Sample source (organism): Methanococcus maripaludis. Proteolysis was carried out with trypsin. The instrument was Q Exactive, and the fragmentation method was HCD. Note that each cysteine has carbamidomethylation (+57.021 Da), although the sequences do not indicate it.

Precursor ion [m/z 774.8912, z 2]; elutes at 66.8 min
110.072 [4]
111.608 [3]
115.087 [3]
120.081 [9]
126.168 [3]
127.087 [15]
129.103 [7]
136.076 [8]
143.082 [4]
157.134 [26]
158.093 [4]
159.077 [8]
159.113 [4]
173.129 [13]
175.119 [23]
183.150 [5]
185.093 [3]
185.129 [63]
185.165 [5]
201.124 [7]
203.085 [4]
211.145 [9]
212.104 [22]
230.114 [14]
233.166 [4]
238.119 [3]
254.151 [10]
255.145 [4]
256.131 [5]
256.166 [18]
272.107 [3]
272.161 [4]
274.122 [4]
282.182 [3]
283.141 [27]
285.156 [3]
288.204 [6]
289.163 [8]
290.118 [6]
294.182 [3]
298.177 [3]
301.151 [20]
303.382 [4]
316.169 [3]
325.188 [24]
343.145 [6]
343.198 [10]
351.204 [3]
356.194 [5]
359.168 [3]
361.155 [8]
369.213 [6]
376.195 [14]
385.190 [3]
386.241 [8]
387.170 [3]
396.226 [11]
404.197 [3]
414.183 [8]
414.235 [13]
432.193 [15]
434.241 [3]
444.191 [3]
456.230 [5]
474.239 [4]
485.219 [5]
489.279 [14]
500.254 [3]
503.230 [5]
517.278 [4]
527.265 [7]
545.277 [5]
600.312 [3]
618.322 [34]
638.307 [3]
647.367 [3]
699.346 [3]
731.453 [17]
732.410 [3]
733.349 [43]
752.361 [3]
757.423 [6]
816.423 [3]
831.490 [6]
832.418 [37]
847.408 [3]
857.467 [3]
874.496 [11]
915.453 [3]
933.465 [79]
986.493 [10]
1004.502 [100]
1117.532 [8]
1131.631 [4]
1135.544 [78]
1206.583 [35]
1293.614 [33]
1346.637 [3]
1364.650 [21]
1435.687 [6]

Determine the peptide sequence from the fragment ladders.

A precursor at m/z 774.8912 with charge 2+ means a neutral mass of 1547.768 Da.

Reading from the C-terminal end, the y series starts at water plus a proton (19.018):
y1 175.119: +156.101 = R
y(n) 289.163: +114.044 = possibly N, or G + G
y(n) 376.195: +87.032 = S
y(n) 489.279: +113.084 = L/I
y(n) 618.322: +129.043 = E
y(n) 733.349: +115.027 = D
y(n) 832.418: +99.069 = V
y(n) 933.465: +101.047 = T
y(n) 1004.502: +71.037 = A
y(n) 1135.544: +131.042 = M
y(n) 1206.583: +71.039 = A
y(n) 1293.614: +87.031 = S
y(n) 1364.650: +71.036 = A
y(n) 1435.687: +71.037 = A
Between the last y ion and the whole peptide (MH+): 113.09 = L/I

b ladder (N-terminus first), start = proton (1.007):
b2 185.129: +184.122 = a gap that could be A + L/I
b3 256.166: +71.037 = A
b4 343.198: +87.032 = S
b5 414.235: +71.037 = A
b6 545.277: +131.042 = M
b(n) 816.423: +271.146 = a gap that could be D + R

Reading, N- to C-terminus: LAASAMATVDELS[114.044 Da]R (unresolved stretches are given as masses). L = Leu or Ile.

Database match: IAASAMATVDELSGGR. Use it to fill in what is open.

114.044 Da is GG, whose residues add up to 114.043.
Total: 1547.761 Da calculated, 1547.768 Da from the precursor.

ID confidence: 0.99
Ion assignments: {"115.087": "int(AA-CO)", "143.082": "int(AA)", "157.134": "a2", "158.093": "y1-NH3", "159.077": "int(AS)", "173.129": "int(TV-CO)", "175.119": "y1", "185.129": "b2", "201.124": "int(TV)", "203.085": "int(AM)", "212.104": "int(AAS-H2O)", "230.114": "int(AAS)", "254.151": "int(ATV-H2O)", "256.166": "b3", "272.107": "int(SAM-H2O)", "272.161": "int(ATV)", "274.122": "int(AMA)", "289.163": "y3", "290.118": "int(SAM)", "301.151": "int(AASA)", "325.188": "b4-H2O", "343.198": "b4", "359.168": "y4-NH3", "361.155": "int(ASAM)", "376.195": "y4", "386.241": "a5", "396.226": "b5-H2O", "414.235": "b5", "489.279": "y5", "517.278": "a6", "527.265": "b6-H2O", "545.277": "b6", "600.312": "y6-H2O", "618.322": "y6", "638.307": "y13-H2O^2", "699.346": "b8-H2O", "733.349": "y7", "816.423": "b9", "832.418": "y8", "915.453": "y9-H2O", "933.465": "y9", "986.493": "y10-H2O", "1004.502": "y10", "1117.532": "y11-H2O", "1135.544": "y11", "1206.583": "y12", "1293.614": "y13", "1346.637": "y14-H2O", "1364.650": "y14", "1435.687": "y15"}